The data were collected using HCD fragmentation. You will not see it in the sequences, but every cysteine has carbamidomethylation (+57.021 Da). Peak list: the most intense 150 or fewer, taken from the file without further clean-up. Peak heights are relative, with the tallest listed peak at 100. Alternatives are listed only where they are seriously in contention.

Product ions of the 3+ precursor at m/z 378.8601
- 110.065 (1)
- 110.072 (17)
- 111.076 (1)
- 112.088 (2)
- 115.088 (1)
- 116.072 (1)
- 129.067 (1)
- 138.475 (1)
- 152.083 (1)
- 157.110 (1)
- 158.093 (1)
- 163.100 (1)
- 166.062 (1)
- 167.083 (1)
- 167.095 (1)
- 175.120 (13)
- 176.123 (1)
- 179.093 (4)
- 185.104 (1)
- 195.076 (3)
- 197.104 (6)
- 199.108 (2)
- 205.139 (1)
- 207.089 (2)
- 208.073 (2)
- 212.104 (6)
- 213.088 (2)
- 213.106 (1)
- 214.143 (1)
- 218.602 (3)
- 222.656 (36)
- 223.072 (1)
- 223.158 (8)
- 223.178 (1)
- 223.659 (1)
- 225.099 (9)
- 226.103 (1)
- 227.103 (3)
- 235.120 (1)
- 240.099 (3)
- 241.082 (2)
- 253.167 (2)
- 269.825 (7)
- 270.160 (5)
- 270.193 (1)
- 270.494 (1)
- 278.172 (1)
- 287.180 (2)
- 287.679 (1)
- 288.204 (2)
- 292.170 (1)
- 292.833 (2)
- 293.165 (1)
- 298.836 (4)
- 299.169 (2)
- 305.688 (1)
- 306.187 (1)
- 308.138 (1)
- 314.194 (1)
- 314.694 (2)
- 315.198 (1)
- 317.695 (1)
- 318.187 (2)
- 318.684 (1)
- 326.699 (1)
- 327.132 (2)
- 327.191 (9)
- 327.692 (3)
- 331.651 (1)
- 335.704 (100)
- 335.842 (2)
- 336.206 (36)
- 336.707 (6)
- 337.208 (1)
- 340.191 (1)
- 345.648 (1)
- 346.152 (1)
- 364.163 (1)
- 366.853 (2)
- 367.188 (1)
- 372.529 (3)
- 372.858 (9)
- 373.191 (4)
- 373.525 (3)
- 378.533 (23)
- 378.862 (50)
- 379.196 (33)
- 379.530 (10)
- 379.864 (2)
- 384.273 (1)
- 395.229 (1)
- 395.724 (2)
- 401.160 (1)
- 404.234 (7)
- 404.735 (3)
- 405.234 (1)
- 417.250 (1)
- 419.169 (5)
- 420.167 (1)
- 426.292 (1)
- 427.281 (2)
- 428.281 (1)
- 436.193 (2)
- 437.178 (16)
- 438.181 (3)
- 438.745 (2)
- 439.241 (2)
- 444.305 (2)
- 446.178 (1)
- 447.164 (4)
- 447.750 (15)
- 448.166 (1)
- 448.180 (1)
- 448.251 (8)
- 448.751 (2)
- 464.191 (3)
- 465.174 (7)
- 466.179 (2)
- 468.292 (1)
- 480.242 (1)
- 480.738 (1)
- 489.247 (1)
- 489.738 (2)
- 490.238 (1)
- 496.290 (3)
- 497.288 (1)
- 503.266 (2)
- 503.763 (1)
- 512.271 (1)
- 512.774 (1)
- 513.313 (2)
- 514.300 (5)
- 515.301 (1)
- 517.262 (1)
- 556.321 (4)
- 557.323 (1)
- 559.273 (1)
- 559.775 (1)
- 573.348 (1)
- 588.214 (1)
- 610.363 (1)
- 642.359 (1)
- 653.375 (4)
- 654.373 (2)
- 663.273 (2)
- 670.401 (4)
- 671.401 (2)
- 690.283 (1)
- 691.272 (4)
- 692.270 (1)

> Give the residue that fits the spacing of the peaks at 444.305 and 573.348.
That is a gap of 129.043, so it matches glutamate (E) (residue mass 129.043).

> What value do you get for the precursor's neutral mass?
Take the m/z, subtract 1.00728, multiply what remains by 3, and you get 1133.558 Da.

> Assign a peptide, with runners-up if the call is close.
(pyro)-QESHPELRR (0.99)

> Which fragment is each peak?
H immonium at 110.072 | H immonium iso1 at 111.076 | R-NH3 immonium at 112.088 | y(1)-H2O at 157.110 | y(1)-NH3 at 158.093 | y(1) at 175.120 | y(1) iso1 at 176.123 | int SH-CO at 197.104 | int PE-CO at 199.108 | int SH-H2O at 207.089 | a(2) at 213.088 | y(3)-NH3++ at 214.143 | y(3)++ at 222.656 | b(2)-H2O at 223.072 | y(3)++ iso1 at 223.158 | y(3)++ iso2 at 223.659 | int SH at 225.099 | int SH iso1 at 226.103 | int PE at 227.103 | int HP at 235.120 | b(2) at 241.082 | y(6)+++ at 269.825 | y(6)+++ iso1 at 270.160 | int LR at 270.193 | y(6)+++ iso2 at 270.494 | y(4)-H2O++ at 278.172 | y(4)++ at 287.180 | y(4)++ iso1 at 287.679 | y(7)+++ at 298.836 | y(7)+++ iso1 at 299.169 | y(2)-NH3 at 314.194 | y(2)-NH3 iso1 at 315.198 | y(5)-H2O++ at 326.699 | y(5)-NH3++ at 327.191 | y(5)-NH3++ iso1 at 327.692 | y(5)++ at 335.704 | y(5)++ iso1 at 336.206 | y(5)++ iso2 at 336.707 | y(5)++ iso3 at 337.208 | int HPE-H2O at 346.152 | int HPE at 364.163 | precursor-H2O+++ at 372.858 | precursor-H2O+++ iso1 at 373.191 | precursor-H2O+++ iso2 at 373.525 | precursor+++ at 378.862 | precursor+++ iso1 at 379.196 | precursor+++ iso2 at 379.530 | precursor+++ iso3 at 379.864 | y(6)-H2O++ at 395.229 | y(6)-NH3++ at 395.724 | y(6)++ at 404.234 | y(6)++ iso1 at 404.735 | y(6)++ iso2 at 405.234 | y(3)-H2O at 426.292 | y(3)-NH3 at 427.281 | y(3)-NH3 iso1 at 428.281 | a(4) at 437.178 | a(4) iso1 at 438.181 | y(7)-H2O++ at 438.745 | y(7)-NH3++ at 439.241 | y(3) at 444.305 | b(4)-H2O at 447.164 | y(7)++ at 447.750 | b(4)-H2O iso1 at 448.166 | y(7)++ iso1 at 448.251 | y(7)++ iso2 at 448.751 | b(4) at 465.174 | b(4) iso1 at 466.179 | int PELR at 496.290 | y(8)-H2O++ at 503.266 | y(8)-H2O++ iso1 at 503.763 | y(8)++ at 512.271 | y(8)++ iso1 at 512.774 | y(4)-NH3 at 556.321 | y(4)-NH3 iso1 at 557.323 | y(4) at 573.348 | y(5)-NH3 at 653.375 | y(5)-NH3 iso1 at 654.373 | a(6) at 663.273 | y(5) at 670.401 | y(5) iso1 at 671.401 | b(6) at 691.272 | b(6) iso1 at 692.270